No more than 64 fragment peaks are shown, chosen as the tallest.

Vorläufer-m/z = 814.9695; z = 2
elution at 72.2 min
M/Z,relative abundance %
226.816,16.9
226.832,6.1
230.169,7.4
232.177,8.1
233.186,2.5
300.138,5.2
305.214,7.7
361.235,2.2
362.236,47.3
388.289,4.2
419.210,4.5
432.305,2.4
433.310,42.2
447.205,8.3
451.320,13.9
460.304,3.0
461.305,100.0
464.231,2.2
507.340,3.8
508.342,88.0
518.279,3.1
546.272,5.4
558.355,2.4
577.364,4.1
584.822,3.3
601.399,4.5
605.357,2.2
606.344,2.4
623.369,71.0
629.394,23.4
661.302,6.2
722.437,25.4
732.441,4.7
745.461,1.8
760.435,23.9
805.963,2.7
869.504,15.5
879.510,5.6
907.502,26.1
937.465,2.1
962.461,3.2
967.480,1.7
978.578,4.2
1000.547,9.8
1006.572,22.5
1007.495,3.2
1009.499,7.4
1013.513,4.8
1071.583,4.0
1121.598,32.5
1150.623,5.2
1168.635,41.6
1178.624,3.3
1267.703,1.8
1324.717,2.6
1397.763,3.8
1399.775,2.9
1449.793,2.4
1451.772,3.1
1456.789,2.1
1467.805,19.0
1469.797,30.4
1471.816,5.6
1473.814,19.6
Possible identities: {"(+304.21)-GLM(+15.99)LDRDGK(+304.21)": "toss-up", "(+304.21)-GLM(+15.99)LRDDGK(+304.21)": "long shot"}
These differ by one swap of neighbours.
Explained peaks for the first candidate: 305.214 tag ion; 362.236 b1; 433.310 y1-18; 451.320 y1; 508.342 y2; 558.355 b3-64; 605.357 y3-18; 606.344 y3-17; 623.369 y3; 805.963 parent-18^2; 978.578 a6; 1006.572 b6; 1121.598 b7; 1150.623 a8; 1178.624 b8; 1267.703 y8

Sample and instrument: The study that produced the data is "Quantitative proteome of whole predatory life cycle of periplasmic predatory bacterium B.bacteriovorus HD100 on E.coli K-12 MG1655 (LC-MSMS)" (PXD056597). Material from Bdellovibrio bacteriovorus HD100 was analysed. Proteins were proteolysed with trypsin. For these measurements the instrument was Orbitrap Fusion Lumos.